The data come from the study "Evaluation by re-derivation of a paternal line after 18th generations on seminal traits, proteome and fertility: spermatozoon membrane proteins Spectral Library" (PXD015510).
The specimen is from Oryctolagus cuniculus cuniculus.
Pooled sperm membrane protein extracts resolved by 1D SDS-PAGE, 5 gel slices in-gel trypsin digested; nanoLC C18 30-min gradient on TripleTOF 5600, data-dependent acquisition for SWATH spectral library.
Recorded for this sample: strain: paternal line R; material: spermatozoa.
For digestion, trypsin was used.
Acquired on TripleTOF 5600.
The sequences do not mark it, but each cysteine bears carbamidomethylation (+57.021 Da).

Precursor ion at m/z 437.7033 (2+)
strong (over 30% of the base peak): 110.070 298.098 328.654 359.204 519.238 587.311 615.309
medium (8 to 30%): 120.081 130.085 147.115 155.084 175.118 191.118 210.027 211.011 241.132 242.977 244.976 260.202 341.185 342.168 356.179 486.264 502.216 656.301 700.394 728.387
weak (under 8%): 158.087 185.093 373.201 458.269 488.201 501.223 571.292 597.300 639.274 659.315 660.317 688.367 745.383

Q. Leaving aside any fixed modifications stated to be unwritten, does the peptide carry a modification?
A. None to report.

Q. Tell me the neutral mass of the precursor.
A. 873.392 Da = 2 × (m/z − 1.00728).

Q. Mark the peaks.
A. [(175.118, "y1+ +R"), (359.204, "y3+ +PS"), (519.238, "y4+ +C"), (656.301, "y5+ +H"), (328.654, "y5++"), (356.179, "b3+ +AFH"), (501.223, "y4-H2O+"), (502.216, "y4-NH3+"), (639.274, "y5-NH3+"), (191.118, "a2+"), (185.093, "internal PS"), (298.098, "internal HC"), (110.070, "H immonium"), (120.081, "F immonium")]

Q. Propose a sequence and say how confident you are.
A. AFHCPSR, 95%

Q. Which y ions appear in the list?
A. y1, y3, y4 and y5.

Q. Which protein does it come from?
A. Zonadhesin (ZAN, P57999), residues 1762 to 1768.

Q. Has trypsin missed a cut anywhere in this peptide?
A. The peptide contains none.

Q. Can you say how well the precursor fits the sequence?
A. We calculate m/z 437.7031, so the error is +0.6 ppm.